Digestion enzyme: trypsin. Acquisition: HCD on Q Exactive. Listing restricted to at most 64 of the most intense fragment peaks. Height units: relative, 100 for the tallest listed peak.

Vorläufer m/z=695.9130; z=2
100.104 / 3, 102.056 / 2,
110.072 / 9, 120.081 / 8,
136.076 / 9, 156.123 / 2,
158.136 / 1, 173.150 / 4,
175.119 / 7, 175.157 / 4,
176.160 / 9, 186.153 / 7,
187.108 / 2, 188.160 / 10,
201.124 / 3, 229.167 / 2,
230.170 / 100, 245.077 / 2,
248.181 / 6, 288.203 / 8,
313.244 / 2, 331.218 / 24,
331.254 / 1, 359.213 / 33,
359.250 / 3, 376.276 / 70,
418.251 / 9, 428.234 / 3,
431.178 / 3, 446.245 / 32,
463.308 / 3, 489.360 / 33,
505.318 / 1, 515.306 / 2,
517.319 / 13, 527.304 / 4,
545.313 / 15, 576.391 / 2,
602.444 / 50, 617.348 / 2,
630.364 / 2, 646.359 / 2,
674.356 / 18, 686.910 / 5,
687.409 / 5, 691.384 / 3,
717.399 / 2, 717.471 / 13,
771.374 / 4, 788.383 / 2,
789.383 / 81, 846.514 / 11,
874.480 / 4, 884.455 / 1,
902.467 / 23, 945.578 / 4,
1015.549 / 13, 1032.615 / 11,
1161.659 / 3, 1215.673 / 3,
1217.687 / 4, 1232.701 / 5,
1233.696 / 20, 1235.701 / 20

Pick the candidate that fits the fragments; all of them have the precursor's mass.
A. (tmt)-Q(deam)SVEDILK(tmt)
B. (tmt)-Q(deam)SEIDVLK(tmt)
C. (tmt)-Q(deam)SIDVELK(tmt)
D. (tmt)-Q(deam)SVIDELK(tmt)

A fits best.

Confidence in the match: near certain
Fragment ions: 230.17 cleaved tag; 789.38 b5; 376.28 y1; 602.44 y3; 359.21 b1; 489.36 y2; 446.25 b2; 331.22 a1; 902.47 b6; 674.36 b4; 545.31 b3; 1015.55 b7; 717.47 y4; 517.32 a3; 1032.62 y7; 846.51 y5; 418.25 a2; 687.41 p-H2O++ 13C; 686.91 p-H2O++; 945.58 y6; 527.30 b3-H2O; 771.37 b5-H2O; 428.23 b2-H2O; 431.18 SVED internal; 359.25 y1-NH3; 646.36 a4; 102.06 immonium E; 187.11 SV internal; 245.08 ED internal; 884.46 b6-H2O